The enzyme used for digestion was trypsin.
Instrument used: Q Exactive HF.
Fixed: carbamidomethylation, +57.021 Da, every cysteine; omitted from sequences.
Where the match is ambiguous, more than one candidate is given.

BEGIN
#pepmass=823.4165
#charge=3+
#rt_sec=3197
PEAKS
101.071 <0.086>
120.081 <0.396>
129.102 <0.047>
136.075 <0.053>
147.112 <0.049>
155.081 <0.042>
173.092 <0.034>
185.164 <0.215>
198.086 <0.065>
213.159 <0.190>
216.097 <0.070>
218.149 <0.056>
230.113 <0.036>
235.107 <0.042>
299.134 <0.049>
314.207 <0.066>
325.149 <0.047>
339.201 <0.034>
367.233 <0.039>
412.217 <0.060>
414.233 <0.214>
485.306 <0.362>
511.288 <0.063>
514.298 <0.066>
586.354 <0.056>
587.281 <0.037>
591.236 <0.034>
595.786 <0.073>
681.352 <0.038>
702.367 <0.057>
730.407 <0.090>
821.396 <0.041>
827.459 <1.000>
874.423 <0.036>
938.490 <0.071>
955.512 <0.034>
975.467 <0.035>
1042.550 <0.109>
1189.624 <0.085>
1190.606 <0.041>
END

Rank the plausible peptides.
LVTADGTYATQSAFSQPGSTPGLAK
Reliability: 99%
Could also be: -

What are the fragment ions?
immonium Q = 101.071 | immonium F = 120.081 | y(1)-H2O = 129.102 | immonium Y = 136.075 | y(1) = 147.112 | internal PG = 155.081 | internal TA = 173.092 | a(2) = 185.164 | internal QS-H2O = 198.086 | b(2) = 213.159 | internal QS = 216.097 | y(2) = 218.149 | internal TQ = 230.113 | internal YA = 235.107 | b(3) = 314.207 | internal PGLA = 339.201 | b(4)-H2O = 367.233 | y(9)(2+) = 414.233 | y(5) = 485.306 | y(6) = 586.354 | y(8) = 730.407 | b(8) = 821.396 | y(9) = 827.459 | b(9)-H2O = 874.423 | y(10)-NH3 = 938.490 | y(10) = 955.512 | b(10)-H2O = 975.467 | y(11) = 1042.550 | y(12) = 1189.624